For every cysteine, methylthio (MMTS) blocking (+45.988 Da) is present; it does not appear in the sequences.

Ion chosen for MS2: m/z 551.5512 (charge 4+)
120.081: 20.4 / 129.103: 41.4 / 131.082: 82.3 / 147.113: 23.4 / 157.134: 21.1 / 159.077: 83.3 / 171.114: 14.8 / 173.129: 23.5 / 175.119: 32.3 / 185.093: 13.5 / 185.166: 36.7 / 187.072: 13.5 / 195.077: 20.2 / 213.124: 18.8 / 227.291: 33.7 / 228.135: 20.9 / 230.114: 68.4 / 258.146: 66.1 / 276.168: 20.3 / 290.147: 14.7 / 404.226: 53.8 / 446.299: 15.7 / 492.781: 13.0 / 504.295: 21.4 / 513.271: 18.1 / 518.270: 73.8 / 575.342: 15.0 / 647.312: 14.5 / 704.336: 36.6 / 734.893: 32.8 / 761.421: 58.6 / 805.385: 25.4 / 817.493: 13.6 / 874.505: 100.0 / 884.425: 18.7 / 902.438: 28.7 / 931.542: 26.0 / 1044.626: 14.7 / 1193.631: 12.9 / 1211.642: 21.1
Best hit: SAVLNSLIGHPVLPTGENGATR 99%
Modifications: none
Elemental formula: C95H159N29O31
Precursor mass error: +0.0 ppm
Order not fixed by the main ion series: S1-A2, L4-H10, P11-L13, G19-A20
Peak labels:
175.119,y1
276.168,y2
404.226,y4
518.270,y5
647.312,y6
704.336,y7
805.385,y8
902.438,y9
1211.642,y12
159.077,b2
258.146,b3
884.425,y9-H2O
1193.631,y12-H2O
131.082,a2
171.114,int. AV
187.072,int. GE
228.135,int. LN
230.114,int. GAT

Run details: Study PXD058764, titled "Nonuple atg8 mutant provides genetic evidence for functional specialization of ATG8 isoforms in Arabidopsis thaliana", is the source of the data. Source species: Arabidopsis thaliana. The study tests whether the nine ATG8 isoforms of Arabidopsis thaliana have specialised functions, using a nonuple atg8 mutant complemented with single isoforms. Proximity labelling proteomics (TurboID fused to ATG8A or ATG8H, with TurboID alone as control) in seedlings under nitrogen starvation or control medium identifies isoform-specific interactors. Experimental condition: strain: Col-0; material: seedlings, 7-day-old; extract: streptavidin pull-down of biotinylated proteins, on-bead trypsin digest. Protease used: trypsin. Tandem mass spectra were obtained on Orbitrap Exploris 480 by means of HCD fragmentation.